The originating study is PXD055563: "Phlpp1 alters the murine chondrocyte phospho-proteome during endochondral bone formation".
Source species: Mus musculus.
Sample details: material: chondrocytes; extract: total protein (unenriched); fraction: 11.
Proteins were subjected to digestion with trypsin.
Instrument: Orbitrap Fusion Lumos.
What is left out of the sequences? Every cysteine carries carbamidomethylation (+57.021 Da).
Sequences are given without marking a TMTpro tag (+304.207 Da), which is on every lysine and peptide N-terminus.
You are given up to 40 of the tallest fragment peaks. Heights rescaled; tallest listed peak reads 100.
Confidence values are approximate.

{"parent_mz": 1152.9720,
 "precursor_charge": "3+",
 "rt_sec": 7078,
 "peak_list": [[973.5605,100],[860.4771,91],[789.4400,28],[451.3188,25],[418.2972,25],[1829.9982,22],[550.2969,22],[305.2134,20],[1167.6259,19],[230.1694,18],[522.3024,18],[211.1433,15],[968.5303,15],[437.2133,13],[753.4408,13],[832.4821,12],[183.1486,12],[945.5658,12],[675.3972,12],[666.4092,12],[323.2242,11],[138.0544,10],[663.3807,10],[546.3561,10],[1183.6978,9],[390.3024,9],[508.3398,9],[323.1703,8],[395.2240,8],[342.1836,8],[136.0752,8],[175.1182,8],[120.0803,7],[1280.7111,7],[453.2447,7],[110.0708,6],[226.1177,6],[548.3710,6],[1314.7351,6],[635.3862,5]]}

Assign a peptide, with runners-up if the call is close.
IQENALPLMLAEPPQNLIAQSQSGTGK
How sure: 0.99

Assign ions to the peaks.
  451.3188 y1
  508.3398 y2
  666.4092 y4
  753.4408 y5
  968.5303 y7
  1167.6259 y9
  1280.7111 y10
  1829.9982 y15
  418.2972 b1
  546.3561 b2
  675.3972 b3
  789.4400 b4
  860.4771 b5
  973.5605 b6
  1183.6978 b8
  1314.7351 b9
  390.3024 a1
  832.4821 a5
  945.5658 a6
  183.1486 int. LP-CO
  211.1433 int. LP
  226.1177 int. PQ
  323.1703 int. PPQ
  342.1836 int. PLM
  437.2133 int. PPQN
  453.2447 int. PQNL
  550.2969 int. PPQNL
  663.3807 int. PPQNLI
  305.2134 intact tag

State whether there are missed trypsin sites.
No site was missed.

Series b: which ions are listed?
b1, b2, b3, b4, b5, b6, b8 and b9.

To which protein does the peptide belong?
RNA helicase (Ddx19b, Q8BZY3), residues 133 to 159.